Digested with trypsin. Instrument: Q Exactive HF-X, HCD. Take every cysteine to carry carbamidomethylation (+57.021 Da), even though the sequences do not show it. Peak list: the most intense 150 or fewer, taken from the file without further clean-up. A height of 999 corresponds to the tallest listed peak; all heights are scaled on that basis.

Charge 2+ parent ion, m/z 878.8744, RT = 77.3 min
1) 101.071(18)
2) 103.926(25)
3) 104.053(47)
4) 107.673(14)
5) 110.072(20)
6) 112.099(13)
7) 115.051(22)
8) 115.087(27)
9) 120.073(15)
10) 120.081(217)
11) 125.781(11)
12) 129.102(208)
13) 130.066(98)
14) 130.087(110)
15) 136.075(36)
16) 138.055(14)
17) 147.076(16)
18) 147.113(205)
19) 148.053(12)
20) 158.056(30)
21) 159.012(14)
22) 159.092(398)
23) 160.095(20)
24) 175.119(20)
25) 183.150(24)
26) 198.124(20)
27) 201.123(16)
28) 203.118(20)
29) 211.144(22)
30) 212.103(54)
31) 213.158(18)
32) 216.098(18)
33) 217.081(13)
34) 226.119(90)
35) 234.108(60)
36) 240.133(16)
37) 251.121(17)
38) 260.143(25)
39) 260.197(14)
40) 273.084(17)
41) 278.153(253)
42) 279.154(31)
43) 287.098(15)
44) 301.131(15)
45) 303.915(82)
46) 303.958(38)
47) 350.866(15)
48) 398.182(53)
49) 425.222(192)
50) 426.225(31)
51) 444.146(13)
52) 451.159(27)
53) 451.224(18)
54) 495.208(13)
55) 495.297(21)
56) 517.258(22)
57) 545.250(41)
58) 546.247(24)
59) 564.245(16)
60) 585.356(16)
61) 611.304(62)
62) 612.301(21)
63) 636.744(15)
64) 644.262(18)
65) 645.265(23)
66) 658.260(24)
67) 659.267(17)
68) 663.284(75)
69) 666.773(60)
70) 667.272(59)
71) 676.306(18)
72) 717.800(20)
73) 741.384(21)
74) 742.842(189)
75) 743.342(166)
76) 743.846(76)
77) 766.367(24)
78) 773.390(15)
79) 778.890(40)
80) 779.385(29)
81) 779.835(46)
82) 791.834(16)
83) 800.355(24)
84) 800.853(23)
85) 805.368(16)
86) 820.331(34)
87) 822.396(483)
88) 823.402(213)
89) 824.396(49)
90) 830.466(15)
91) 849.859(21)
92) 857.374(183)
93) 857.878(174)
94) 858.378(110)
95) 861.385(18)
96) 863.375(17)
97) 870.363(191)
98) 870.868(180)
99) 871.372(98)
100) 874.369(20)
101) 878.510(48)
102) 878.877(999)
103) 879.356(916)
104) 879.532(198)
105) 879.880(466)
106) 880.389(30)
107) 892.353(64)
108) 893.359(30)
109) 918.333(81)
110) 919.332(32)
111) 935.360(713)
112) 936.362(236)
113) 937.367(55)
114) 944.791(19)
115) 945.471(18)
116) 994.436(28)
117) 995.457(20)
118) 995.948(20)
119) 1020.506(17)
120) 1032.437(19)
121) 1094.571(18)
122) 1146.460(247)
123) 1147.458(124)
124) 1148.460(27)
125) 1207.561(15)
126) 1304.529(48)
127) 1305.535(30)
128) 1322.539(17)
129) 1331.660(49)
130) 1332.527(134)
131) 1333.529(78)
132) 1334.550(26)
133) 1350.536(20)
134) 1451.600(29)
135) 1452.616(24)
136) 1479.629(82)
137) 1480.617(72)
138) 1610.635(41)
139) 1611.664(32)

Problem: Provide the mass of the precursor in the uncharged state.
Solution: Multiplying (m/z − 1.00728) by 2 gives a neutral mass of 1755.734 Da.

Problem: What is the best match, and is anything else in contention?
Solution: [+43.0058]-NDGNYRGDPNWFMK 90%

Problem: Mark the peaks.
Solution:
* 104.053 = imm M
* 120.081 = imm F
* 129.102 = y1-H2O
* 130.087 = y1-NH3
* 136.075 = imm Y
* 147.113 = y1
* 158.056 = b1
* 159.092 = imm W
* 160.095 = imm W isotope
* 212.103 = PN internal
* 260.143 = y2-H2O
* 273.084 = b2
* 278.153 = y2
* 279.154 = y2 isotope
* 287.098 = DGN internal
* 301.131 = NW internal
* 398.182 = PNW internal
* 425.222 = y3
* 426.225 = y3 isotope
* 444.146 = b4
* 545.250 = PNWF internal
* 611.304 = y4
* 658.260 = b11-NH3^2
* 666.773 = b11^2
* 667.272 = b11^2 isotope
* 742.842 = y12^2
* 743.342 = y12^2 isotope
* 743.846 = y12^2 2nd isotope
* 791.834 = y13-NH3^2
* 800.355 = y13^2
* 800.853 = y13^2 isotope
* 805.368 = y6-NH3
* 820.331 = b7
* 822.396 = y6
* 823.402 = y6 isotope
* 870.363 = precursor-NH3^2
* 870.868 = precursor-NH3^2 isotope
* 871.372 = precursor-NH3^2 2nd isotope
* 878.877 = precursor^2
* 918.333 = b8-NH3
* 919.332 = b8-NH3 isotope
* 935.360 = b8
* 936.362 = b8 isotope
* 937.367 = b8 2nd isotope
* 994.436 = y8
* 1146.460 = b10
* 1147.458 = b10 isotope
* 1148.460 = b10 2nd isotope
* 1332.527 = b11
* 1333.529 = b11 isotope
* 1610.635 = b13

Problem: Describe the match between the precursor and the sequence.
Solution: That is an error of -4.6 ppm, since the calculated m/z is 878.8785.

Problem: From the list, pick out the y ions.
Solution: y1, y2, y3, y4, y6, y8, y12 and y13.

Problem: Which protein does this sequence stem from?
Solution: Transgelin (Tagln, P37804), residues 141 to 154.

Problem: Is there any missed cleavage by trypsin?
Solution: Missed cleavages: 1; C-terminal to R6.